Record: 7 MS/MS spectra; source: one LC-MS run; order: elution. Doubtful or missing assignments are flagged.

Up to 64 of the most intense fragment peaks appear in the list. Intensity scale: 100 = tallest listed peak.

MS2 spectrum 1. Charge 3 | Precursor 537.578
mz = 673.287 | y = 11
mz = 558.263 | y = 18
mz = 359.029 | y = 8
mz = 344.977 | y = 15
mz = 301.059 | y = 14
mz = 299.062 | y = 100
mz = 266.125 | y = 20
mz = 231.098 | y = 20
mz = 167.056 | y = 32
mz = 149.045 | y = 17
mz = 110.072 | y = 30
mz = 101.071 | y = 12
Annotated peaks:
231.10	y2
558.26	y5
673.29	y6
266.13	b2
101.07	imm. Q
110.07	imm. H
Interpretation: HQTVEQNTDGRNPD
Conf.: 90%
Also possible: none
Bond coverage: 4 of 13
Source protein: Serotransferrin (TF, P27425)
Protein's organism: Equus caballus
Precursor neutral mass: 1609.712 Da

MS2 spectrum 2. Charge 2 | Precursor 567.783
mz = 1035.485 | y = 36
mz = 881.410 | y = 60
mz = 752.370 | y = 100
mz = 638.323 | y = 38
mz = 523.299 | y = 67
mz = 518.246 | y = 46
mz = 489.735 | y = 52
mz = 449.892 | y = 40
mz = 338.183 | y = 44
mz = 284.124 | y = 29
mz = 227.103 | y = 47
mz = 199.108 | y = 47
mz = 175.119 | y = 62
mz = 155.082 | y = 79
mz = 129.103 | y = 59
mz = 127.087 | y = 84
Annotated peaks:
175.12	y1
338.18	y2
523.30	y3
638.32	y4
752.37	y5
881.41	y6
489.74	y7²⁺
1035.49	y8
518.25	y8²⁺
129.10	a2
127.09	int GP-CO
155.08	int GP
199.11	int PE-CO
227.10	int PE
284.12	int GPE
Interpretation: VGPENDK[Carbamidomethyl]YR
Conf.: 75%
Also possible: none
Precursor neutral mass: 1133.551 Da

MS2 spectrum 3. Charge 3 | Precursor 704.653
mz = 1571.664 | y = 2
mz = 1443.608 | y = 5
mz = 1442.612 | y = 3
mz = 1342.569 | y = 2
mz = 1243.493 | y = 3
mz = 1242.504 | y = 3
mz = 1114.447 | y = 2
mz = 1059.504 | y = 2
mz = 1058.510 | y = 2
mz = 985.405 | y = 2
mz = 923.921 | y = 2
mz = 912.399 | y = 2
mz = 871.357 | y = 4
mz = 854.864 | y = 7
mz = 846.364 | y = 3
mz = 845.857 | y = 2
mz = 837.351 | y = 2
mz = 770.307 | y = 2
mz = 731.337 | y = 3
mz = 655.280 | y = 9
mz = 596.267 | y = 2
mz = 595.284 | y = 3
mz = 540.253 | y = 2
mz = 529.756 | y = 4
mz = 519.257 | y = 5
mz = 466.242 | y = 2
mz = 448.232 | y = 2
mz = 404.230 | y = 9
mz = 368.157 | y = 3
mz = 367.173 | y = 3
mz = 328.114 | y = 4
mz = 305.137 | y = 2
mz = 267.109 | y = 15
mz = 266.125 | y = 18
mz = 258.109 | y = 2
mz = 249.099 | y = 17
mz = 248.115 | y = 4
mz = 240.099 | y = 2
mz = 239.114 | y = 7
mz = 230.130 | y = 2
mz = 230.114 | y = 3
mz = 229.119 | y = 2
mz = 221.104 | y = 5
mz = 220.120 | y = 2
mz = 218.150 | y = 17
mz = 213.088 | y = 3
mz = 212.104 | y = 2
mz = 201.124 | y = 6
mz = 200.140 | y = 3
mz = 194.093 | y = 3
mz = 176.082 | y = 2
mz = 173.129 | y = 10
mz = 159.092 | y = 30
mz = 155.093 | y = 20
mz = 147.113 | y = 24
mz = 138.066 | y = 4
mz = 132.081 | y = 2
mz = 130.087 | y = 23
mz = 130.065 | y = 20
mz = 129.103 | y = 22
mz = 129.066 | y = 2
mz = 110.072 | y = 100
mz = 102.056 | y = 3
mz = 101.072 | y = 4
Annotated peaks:
147.11	y1
218.15	y2
404.23	y3
519.26	y4
731.34	y6
1058.51	y9
529.76	y9²⁺
923.92	y16²⁺
266.13	b2
367.17	b3
466.24	b4
595.28	b5
854.86	b15²⁺
129.10	y1-H2O
130.09	y1-NH3
200.14	y2-H2O
201.12	y2-NH3
248.12	b2-H2O
249.10	b2-NH3
448.23	b4-H2O
845.86	b15-H2O²⁺
212.10	int NP
213.09	int PD
229.12	int VE
230.11	int QT
240.10	int EQ-H2O
258.11	int EQ
328.11	int PDD
101.07	imm. Q
102.06	imm. E
110.07	imm. H
159.09	imm. W
846.36	b15-H2O²⁺+i
1059.50	y9+i
Interpretation: HQTVEQN[Deamidated]TDGRNPDDWAK
Conf.: 50%
Also possible: HQTVEQ[Deamidated]NTDGRNPDDWAK, 30%; HQTVEQNTDGRN[Deamidated]PDDWAK, 15%
Source protein: Serotransferrin (TF, P27425)
Protein's organism: Equus caballus
Precursor neutral mass: 2110.937 Da

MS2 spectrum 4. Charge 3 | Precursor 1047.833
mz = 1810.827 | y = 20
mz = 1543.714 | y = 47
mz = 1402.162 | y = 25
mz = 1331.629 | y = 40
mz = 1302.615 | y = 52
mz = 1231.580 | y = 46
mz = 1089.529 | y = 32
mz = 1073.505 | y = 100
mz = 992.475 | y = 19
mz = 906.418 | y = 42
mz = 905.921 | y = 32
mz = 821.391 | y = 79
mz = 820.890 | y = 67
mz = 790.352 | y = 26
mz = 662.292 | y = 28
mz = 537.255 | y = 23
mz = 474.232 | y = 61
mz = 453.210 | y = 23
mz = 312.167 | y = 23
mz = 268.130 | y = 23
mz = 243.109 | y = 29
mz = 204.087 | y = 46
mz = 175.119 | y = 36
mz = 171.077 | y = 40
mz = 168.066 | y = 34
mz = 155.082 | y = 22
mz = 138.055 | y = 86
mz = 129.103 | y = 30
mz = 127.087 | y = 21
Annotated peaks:
175.12	y1
474.23	y4
662.29	y6
790.35	y7
1073.51	y10
537.26	y10²⁺
1231.58	y12
1302.62	y13
1543.71	y16
820.89	y17²⁺
1810.83	y19
905.92	y19²⁺
243.11	b4
453.21	b6
1331.63	b17
127.09	int GP-CO
155.08	int GP
171.08	int P[Oxidation]G
268.13	int GPP[Oxidation]
821.39	y17²⁺+i
906.42	y19²⁺+i
Interpretation: GGAGPP[Oxidation]GPEGGKGPAGAP[Oxidation]GPP[Oxidation]GAAGTP[Oxidation]GLQGMP[Oxidation]GER
Conf.: 35%
Also possible: none
Precursor neutral mass: 3140.477 Da

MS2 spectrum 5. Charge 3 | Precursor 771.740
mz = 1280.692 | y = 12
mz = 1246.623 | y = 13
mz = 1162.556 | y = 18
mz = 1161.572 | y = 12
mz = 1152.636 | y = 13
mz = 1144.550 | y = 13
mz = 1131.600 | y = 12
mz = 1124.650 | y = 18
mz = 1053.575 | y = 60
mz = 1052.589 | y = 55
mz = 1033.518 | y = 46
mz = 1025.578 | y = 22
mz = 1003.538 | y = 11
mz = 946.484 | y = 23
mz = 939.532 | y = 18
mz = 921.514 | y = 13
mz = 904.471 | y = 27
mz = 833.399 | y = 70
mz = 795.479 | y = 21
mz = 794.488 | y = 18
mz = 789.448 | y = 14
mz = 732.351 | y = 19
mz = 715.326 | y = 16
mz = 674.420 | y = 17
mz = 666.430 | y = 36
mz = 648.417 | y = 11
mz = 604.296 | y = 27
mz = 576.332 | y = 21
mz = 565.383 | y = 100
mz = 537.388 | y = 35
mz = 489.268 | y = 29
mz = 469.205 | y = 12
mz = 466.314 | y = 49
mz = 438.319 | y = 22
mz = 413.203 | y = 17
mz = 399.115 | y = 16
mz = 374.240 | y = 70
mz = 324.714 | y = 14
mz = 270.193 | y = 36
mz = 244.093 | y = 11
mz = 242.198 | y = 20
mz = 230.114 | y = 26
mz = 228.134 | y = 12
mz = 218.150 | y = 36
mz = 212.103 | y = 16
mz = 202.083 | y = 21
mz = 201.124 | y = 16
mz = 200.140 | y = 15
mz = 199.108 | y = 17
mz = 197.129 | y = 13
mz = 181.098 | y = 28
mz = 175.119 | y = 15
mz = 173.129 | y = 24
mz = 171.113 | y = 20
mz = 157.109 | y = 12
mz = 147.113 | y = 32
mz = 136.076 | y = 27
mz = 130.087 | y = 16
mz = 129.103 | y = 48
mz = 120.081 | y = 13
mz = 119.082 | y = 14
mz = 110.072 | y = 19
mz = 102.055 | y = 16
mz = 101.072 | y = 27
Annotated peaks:
147.11	y1
218.15	y2
374.24	y4
489.27	y5
604.30	y6
732.35	y7
833.40	y8
946.48	y9
1033.52	y10
1161.57	y11
270.19	b2
466.31	b4
565.38	b5
666.43	b6
795.48	b7
939.53	b9
1053.58	b10
1152.64	b11
1280.69	b12
129.10	y1-H2O
130.09	y1-NH3
200.14	y2-H2O
201.12	y2-NH3
715.33	y7-NH3
1144.55	y11-NH3
175.12	b3-H2O²⁺
648.42	b6-H2O
324.71	b6-H2O²⁺
921.51	b9-H2O
904.47	b17-NH3²⁺
242.20	a2
438.32	a4
537.39	a5
1025.58	a10
1124.65	a11
171.11	int VA
197.13	int PV
202.08	int SN
212.10	int TQ-H2O
228.13	int VQ
230.11	int TQ
244.09	int QD
101.07	imm. Q
Interpretation: RIPVVTQ[Deamidated]GSNVQSLTQDDGVAK
Conf.: 80%
Also possible: RIPVVTQGSN[Deamidated]VQSLTQDDGVAK, 10%
Source protein: Complement C3 (C3, A0A9L0RG95)
Protein's organism: Equus caballus
Precursor neutral mass: 2312.198 Da

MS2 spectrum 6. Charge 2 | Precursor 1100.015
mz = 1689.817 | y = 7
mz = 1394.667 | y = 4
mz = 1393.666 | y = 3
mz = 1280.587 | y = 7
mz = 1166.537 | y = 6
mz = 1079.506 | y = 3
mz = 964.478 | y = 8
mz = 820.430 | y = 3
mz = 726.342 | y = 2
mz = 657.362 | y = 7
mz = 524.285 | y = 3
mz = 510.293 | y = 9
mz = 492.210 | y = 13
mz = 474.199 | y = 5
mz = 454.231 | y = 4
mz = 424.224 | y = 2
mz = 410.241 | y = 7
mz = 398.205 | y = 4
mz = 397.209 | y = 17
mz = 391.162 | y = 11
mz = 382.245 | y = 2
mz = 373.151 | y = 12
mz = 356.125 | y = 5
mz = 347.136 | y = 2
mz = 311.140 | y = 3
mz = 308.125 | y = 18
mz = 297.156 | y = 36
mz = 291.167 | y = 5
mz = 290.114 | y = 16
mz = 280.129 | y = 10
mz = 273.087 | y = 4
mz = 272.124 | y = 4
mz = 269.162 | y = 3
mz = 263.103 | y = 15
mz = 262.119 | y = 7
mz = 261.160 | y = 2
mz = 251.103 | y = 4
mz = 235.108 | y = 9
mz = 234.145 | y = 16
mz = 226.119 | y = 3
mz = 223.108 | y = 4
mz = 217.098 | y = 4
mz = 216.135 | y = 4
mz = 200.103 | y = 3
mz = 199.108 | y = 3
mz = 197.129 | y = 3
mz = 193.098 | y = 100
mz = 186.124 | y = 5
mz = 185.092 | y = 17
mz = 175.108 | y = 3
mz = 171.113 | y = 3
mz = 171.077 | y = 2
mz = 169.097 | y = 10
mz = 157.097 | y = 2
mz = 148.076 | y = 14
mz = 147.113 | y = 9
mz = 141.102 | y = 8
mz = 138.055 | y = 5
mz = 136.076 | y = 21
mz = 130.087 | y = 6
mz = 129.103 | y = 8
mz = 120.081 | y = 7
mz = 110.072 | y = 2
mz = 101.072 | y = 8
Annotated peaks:
147.11	y1
234.15	y2
397.21	y3
510.29	y4
657.36	y5
820.43	y6
964.48	y8
1079.51	y9
1166.54	y10
1280.59	y11
1393.67	y12
1689.82	y15
308.13	b2
129.10	y1-H2O
130.09	y1-NH3
216.14	y2-H2O
290.11	b2-H2O
391.16	b3-H2O
492.21	b4-H2O
193.10	a1
280.13	a2
141.10	int PA-CO
169.10	int PA
171.11	int TP-CO
199.11	int TP
200.10	int AQ
223.11	int SY-CO
251.10	int SY
261.16	int FL
297.16	int PAQ
311.14	int YF
398.21	int TPAQ
410.24	int PAQL
424.22	int YFL
524.29	int PAQLN
101.07	imm. Q
120.08	imm. F
136.08	imm. Y
1394.67	y12+i
Interpretation: [Carbamidomethyl]-YSTTPAQLNSDGSYFLYSK
Conf.: 70%
Also possible: none
Precursor neutral mass: 2198.015 Da

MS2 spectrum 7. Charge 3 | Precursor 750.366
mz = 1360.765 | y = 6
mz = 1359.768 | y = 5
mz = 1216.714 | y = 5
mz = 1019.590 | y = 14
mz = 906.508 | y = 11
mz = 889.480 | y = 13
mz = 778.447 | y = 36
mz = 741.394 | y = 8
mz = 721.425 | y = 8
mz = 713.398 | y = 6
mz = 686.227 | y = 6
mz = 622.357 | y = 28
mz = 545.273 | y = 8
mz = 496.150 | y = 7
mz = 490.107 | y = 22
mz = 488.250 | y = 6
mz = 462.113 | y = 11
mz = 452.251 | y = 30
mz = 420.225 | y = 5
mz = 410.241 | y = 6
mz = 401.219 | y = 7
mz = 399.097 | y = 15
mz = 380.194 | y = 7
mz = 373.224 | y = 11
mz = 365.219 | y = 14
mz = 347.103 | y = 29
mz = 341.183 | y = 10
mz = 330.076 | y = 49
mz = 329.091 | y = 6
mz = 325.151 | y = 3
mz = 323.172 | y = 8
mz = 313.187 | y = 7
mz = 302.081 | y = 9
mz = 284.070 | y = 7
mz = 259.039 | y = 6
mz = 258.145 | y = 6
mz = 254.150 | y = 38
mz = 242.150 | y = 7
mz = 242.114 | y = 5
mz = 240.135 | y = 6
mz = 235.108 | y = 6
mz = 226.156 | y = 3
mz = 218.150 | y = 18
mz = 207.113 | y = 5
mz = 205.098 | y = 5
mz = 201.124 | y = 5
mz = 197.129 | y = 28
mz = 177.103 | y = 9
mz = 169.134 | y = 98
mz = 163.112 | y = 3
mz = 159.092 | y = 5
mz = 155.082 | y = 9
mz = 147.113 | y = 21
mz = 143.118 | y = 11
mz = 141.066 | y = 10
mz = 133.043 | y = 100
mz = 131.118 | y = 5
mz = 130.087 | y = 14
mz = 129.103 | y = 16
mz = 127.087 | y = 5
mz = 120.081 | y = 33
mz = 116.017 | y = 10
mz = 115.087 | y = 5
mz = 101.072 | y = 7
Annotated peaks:
147.11	y1
218.15	y2
365.22	y3
452.25	y4
622.36	y6
721.43	y7
778.45	y8
906.51	y9
1019.59	y10
1359.77	y14
259.04	b2
330.08	b3
490.11	b4
686.23	b6
129.10	y1-H2O
130.09	y1-NH3
201.12	y2-NH3
889.48	y9-NH3
116.02	a1
302.08	a3
462.11	a4
240.14	int GIS-H2O
242.11	int SGP
254.15	int PVG
258.15	int GIS
341.18	int SGPV
347.10	int DAC[Carbamidomethyl]
401.22	int PVGF
488.25	int PVGFS
545.27	int PVGFSG
101.07	imm. Q
120.08	imm. F
133.04	imm. C(cam)
1360.77	y14+i
Interpretation: C[Pyro-carbamidomethyl]DAC[Carbamidomethyl]PVGFSGPVLQGVGISFAK
Conf.: 75%
Also possible: none
Precursor neutral mass: 2248.076 Da

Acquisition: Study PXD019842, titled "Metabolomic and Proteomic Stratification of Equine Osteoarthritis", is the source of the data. Derived from Equus caballus. Synovial fluid from horses with varying osteoarthritis severity was analysed by label-free proteomics, both native and after ProteoMiner depletion. The study aims to find protein markers that stratify osteoarthritis severity. Sample conditions: material: synovial fluid; extract: native (no depletion). enzyme=trypsin. MS instrument: Q Exactive.